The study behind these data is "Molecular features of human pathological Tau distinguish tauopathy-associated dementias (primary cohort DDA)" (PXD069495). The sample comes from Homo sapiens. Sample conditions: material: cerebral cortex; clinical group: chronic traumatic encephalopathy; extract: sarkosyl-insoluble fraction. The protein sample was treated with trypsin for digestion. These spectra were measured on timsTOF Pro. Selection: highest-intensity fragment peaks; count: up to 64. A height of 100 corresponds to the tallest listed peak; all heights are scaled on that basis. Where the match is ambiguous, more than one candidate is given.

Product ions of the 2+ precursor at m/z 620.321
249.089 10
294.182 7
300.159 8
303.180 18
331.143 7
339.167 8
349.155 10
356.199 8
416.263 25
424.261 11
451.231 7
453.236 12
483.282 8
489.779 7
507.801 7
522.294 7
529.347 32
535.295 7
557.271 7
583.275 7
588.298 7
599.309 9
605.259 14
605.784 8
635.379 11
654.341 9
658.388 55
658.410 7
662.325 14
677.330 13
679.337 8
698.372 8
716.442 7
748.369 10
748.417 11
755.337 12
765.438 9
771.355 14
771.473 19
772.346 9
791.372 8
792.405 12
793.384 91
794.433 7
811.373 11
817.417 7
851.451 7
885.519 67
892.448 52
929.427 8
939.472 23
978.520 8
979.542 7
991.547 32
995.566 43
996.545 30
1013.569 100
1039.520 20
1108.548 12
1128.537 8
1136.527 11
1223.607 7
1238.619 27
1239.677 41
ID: TM(ox)VQELLDFK
Assignment confidence: 0.90
Elemental formula: C55H90N12O18S; Monoisotopic mass: 1238.6217 Da; Explained intensity: 8%; Backbone bonds with an ion: 4 of 9; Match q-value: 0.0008; Source protein: Cullin-4B (CUL4B, Q13620); Protein's organism: Homo sapiens
Interpreted peaks: b(2)+ = 249.09; y(2)+ = 294.18; y(4)+ = 522.29; b(5)+ = 605.26; y(5)+ = 635.38; b(8)-NH3+ = 929.43; y(8)+ = 991.55